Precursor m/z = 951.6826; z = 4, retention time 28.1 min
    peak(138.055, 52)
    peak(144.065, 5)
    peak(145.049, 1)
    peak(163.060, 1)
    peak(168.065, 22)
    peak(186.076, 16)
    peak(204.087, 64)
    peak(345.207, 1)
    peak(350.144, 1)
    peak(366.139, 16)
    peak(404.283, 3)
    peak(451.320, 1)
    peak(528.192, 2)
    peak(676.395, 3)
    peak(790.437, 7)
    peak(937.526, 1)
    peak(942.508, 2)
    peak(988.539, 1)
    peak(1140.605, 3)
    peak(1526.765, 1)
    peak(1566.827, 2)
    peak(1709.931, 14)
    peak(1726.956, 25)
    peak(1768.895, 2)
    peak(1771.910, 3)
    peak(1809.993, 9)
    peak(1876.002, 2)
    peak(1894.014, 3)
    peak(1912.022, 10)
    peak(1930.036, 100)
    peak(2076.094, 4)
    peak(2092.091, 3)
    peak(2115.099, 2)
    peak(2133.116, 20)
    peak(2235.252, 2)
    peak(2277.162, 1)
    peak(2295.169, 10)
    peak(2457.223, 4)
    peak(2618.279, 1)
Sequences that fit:
1. (tmtpro)-VSGQNPTSSNK(tmtpro) carrying about 2077 Da of N-glycan of unsettled composition, 90%
Measured neutral mass: 3802.701 Da
Marked peaks:
138.06  HexNAc fragment oxonium
144.07  HexNAc fragment oxonium
168.07  HexNAc-2H2O oxonium
186.08  HexNAc-H2O oxonium
204.09  HexNAc oxonium
366.14  HexHexNAc oxonium
404.28  b1
451.32  y1
528.19  Hex2HexNAc oxonium
676.40  b4
790.44  b5
937.53  y6
988.54  b7
1726.96  Y0
1930.04  Y1
2076.09  Y1+Fuc
2133.12  Y2
2295.17  Y3
2457.22  Y4

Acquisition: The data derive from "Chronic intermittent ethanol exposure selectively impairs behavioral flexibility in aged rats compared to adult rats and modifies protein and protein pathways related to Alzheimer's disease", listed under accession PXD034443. Sample source (organism): Rattus norvegicus. Experimental condition: material: hippocampus; time: aged (70 weeks old at start); tmt mix: ethanol gavage and water gavage rats; fraction: 1. Protease for the digest: trypsin. The spectra were recorded on Q Exactive HF.